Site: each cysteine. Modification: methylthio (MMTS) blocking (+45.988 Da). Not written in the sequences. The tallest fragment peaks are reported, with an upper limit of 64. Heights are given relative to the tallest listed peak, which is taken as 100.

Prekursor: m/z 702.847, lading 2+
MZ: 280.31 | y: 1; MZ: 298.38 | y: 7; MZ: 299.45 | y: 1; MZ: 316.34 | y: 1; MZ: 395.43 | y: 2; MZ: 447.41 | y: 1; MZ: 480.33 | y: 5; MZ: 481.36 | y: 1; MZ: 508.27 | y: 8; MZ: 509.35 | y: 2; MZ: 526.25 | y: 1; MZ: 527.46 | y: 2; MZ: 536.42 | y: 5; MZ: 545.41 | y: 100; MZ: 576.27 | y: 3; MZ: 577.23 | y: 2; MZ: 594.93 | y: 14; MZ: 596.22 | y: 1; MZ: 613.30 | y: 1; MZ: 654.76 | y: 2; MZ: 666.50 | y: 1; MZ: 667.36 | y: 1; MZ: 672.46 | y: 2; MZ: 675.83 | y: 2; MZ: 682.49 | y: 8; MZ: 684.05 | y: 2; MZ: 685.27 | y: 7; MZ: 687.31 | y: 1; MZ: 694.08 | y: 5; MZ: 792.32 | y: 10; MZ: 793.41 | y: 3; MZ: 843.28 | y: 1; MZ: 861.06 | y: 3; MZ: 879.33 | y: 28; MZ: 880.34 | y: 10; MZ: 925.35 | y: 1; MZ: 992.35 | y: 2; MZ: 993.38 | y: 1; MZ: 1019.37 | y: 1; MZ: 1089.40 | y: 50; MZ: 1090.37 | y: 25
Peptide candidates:
1) ESVPISSEEQTAK 0.99
Calculated mass: 1403.6780 Da
Intensity explained: 80%
Bonds covered: 6 of 12
Protein's organism: Bemisia tabaci
Order not fixed by the main ion series: E1-S2, S7-E8, E9-K13
Identified fragments: y10++ 545.41, y10 1089.40, y8 879.33, y10 iso1 1090.37, y11++ 594.93, y8 iso1 880.34, y7 792.32, b5-H2O 508.27, y10-H2O++ 536.42, y7 iso1 793.41, y5 576.27, y9 992.35, b5-H2O iso1 509.35, y9 iso1 993.38, b6 613.30

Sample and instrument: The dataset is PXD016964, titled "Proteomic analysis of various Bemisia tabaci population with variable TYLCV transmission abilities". The material is from Bemisia tabaci. Conditions of this sample: material: whole adult insects; medium: cotton seedlings. The digest was prepared with trypsin. The experiment used LTQ Orbitrap Velos as its mass spectrometer. Expect fragment mass errors of up to 0.5 m/z.